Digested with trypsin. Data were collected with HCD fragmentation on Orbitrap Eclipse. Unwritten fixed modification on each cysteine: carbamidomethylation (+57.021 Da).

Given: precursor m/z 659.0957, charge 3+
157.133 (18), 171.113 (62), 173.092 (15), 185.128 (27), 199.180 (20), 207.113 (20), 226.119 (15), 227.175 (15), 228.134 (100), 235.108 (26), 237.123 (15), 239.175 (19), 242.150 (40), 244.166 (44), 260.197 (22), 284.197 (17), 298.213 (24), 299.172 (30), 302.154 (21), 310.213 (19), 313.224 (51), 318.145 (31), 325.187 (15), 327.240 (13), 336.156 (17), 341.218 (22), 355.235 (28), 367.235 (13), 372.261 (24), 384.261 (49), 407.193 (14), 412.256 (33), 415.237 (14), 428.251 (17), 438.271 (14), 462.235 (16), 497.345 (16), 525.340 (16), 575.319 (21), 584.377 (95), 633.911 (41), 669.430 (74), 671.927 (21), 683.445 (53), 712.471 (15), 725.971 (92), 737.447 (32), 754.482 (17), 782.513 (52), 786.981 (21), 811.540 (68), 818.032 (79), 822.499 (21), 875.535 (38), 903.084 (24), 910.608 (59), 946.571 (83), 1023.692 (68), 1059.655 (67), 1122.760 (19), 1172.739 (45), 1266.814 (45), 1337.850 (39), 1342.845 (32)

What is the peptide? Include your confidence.
GLGLAIIAGSVLVKVPQVLK (confident)

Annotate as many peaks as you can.
260.197 (y(2)), 244.166 (y(4)^2+), 584.377 (y(5)), 683.445 (y(6)), 811.540 (y(7)), 910.608 (y(8)), 1023.692 (y(9)), 1122.760 (y(10)), 1266.814 (y(12)), 633.911 (y(12)^2+), 1337.850 (y(13)), 669.430 (y(13)^2+), 725.971 (y(14)^2+), 782.513 (y(15)^2+), 818.032 (y(16)^2+), 903.084 (y(18)^2+), 171.113 (b(2)), 228.134 (b(3)), 341.218 (b(4)), 412.256 (b(5)), 525.340 (b(6)), 313.224 (a(4)), 384.261 (a(5)), 497.345 (a(6)), 157.133 (internal LA-CO), 185.128 (internal LA), 199.180 (internal II-CO), 226.119 (internal PQ), 227.175 (internal II), 242.150 (internal GLA), 284.197 (internal LGL), 298.213 (internal LAI), 325.187 (internal VPQ), 327.240 (internal VKV), 355.235 (internal LGLA), 438.271 (internal PQVL)

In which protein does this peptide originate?
Mannose-P-dolichol utilization defect 1 protein homolog (CG3792, Q9VMW8), residues 40 to 59.

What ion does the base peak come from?
The ion observed at m/z 228.134 is b(3). It represents the first 3 residues (GLG), charge 1+.

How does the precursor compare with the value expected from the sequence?
The theoretical value, m/z 659.0941, yields a relative error of +2.4 ppm.

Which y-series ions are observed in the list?
y2, y4, y5, y6, y7, y8, y9, y10, y12, y13, y14, y15, y16 and y18.